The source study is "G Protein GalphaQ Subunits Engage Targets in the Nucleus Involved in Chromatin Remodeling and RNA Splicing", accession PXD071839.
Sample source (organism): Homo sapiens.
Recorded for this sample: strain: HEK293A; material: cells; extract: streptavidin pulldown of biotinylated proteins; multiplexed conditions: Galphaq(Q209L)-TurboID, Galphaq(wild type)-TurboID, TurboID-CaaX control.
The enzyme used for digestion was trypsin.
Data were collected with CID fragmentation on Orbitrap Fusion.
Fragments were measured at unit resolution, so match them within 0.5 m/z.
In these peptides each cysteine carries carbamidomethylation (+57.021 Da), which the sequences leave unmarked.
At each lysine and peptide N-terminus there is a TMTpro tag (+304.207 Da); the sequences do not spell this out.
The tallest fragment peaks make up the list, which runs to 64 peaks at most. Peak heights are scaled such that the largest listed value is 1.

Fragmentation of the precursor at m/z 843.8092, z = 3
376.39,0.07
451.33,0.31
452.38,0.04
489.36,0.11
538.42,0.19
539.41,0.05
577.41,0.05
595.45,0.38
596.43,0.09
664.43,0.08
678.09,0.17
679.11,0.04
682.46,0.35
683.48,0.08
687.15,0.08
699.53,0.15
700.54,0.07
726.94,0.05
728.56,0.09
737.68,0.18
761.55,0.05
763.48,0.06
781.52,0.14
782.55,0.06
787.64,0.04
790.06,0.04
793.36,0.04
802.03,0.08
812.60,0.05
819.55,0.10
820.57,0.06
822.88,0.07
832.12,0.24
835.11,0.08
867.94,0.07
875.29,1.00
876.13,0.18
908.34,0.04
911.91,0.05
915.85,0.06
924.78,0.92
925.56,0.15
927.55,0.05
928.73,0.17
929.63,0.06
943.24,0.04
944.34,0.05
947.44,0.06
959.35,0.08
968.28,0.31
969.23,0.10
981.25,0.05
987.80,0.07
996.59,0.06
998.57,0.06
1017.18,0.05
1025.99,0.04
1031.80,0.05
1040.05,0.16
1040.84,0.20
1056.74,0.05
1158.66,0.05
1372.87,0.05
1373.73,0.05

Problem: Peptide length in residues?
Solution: Number of residues: 18.

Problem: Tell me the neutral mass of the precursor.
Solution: Evaluating 3 × (m/z − 1.00728) gives 2528.406 Da.

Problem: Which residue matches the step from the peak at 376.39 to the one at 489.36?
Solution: The difference is 112.97, which corresponds to leucine or isoleucine (L/I), residue mass 113.08.

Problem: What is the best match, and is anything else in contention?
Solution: ALPLPMACTLTQFVSGSK
Match confidence: secure, 99%

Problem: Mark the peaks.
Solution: 451.33 -> y1; 538.42 -> y2; 595.45 -> y3; 682.46 -> y4; 781.52 -> y5; 928.73 -> y6; 1056.74 -> y7; 376.39 -> b1; 489.36 -> b2; 699.53 -> b4; 927.55 -> b6; 998.57 -> b7; 1158.66 -> b8; 1372.87 -> b10; 737.68 -> b11 2+; 875.29 -> b13 2+; 924.78 -> b14 2+; 968.28 -> b15 2+; 996.59 -> b16 2+; 1040.05 -> b17 2+; 577.41 -> y3-H2O; 664.43 -> y4-H2O; 763.48 -> y5-H2O; 728.56 -> b11-H2O 2+; 959.35 -> b15-H2O 2+; 678.09 -> b10-H2O 2+ or y10-NH3 2+; 452.38 -> y1 isotope; 539.41 -> y2 isotope; 596.43 -> y3 isotope; 683.48 -> y4 isotope; 700.54 -> b4 isotope; 782.55 -> y5 isotope; 929.63 -> y6 isotope; 1373.73 -> b10 isotope

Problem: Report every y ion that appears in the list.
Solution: y1, y2, y3, y4, y5, y6 and y7.